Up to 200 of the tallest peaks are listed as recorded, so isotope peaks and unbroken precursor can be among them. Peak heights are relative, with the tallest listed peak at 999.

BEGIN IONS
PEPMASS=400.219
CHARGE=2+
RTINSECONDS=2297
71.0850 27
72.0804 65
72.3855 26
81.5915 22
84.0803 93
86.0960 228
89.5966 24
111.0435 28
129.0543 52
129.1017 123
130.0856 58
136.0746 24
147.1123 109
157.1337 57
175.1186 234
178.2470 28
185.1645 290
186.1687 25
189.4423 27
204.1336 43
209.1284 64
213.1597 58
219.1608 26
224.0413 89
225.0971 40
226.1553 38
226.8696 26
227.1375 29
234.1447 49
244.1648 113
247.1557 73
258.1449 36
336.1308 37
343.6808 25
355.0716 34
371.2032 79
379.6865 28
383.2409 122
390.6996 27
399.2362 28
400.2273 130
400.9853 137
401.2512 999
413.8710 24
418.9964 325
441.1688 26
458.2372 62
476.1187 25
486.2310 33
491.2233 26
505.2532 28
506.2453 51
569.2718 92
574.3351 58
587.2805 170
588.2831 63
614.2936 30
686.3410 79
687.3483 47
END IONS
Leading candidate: LVESHSK
Assignment confidence: very high
Alternatives: nothing close
Calculated mass: 798.4236 Da
Matched intensity: 34%
Backbone bonds with an ion: 6 of 6
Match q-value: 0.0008
What each peak is: 147.1123 [y1], 234.1447 [y2], 371.2032 [y3], 458.2372 [y4], 587.2805 [y5], 686.3410 [y6], 343.6808 [y6++], 213.1597 [b2], 129.1017 [y1-H2O], 130.0856 [y1-NH3], 569.2718 [y5-H2O], 185.1645 [a2], 72.0804 [imm(V)], 84.0803 [imm(K-NH3)], 86.0960 [imm(L/I)], 186.1687 [a2 isotope], 588.2831 [y5 isotope], 687.3483 [y6 isotope]

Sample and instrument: The sample: organism: Saccharomyces cerevisiae. Enzyme: trypsin. Fragmentation method: HCD.